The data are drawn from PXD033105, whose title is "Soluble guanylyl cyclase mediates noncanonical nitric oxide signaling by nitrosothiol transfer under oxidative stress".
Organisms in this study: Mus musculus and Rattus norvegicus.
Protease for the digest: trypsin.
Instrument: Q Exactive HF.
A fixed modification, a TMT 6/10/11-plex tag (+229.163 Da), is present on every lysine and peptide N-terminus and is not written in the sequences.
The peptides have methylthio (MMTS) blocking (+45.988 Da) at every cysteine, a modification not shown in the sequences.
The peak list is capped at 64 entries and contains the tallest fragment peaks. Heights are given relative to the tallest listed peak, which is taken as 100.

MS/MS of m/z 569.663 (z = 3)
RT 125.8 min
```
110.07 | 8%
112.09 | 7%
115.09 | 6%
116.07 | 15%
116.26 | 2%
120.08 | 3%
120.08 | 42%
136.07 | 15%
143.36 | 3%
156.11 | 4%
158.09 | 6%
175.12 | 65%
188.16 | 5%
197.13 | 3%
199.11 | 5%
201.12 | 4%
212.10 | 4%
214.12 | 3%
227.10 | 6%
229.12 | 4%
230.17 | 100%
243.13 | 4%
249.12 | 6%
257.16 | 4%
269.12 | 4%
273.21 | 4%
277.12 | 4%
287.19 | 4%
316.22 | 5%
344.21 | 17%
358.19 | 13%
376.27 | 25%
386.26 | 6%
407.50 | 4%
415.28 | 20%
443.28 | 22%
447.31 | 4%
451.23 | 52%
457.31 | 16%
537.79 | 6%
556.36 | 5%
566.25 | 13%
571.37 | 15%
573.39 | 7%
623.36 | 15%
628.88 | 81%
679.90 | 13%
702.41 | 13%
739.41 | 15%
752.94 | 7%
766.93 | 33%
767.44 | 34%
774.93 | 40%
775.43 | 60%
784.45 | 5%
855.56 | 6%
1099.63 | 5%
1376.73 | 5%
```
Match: GGVLKVEDFER
How sure: secure
Mods: only the fixed ones; Chemical formula: C71[13C]8H129N17[15N]2O22; Monoisotopic mass: 1705.9769 Da; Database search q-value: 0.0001; Neutral mass: 1705.967 Da; Residues the ladder does not order: V6-E7
Peaks accounted for: 230.17 = cleaved tag, 628.88 = b8++, 175.12 = y1+, 451.23 = y3+, 120.08 = imm F, 767.44 = b10++ isotope, 766.93 = b10++, 443.28 = b3+, 415.28 = a3+, 344.21 = b2+, 457.31 = b5++, 571.37 = b7++, 702.41 = b9++, 566.25 = y4+, 112.09 = imm R-NH3, 249.12 = internal FE-CO, 158.09 = y1-NH3+, 556.36 = b4+, 316.22 = a2+, 287.19 = b1+, 229.12 = internal VE, 277.12 = internal FE, 201.12 = internal VE-CO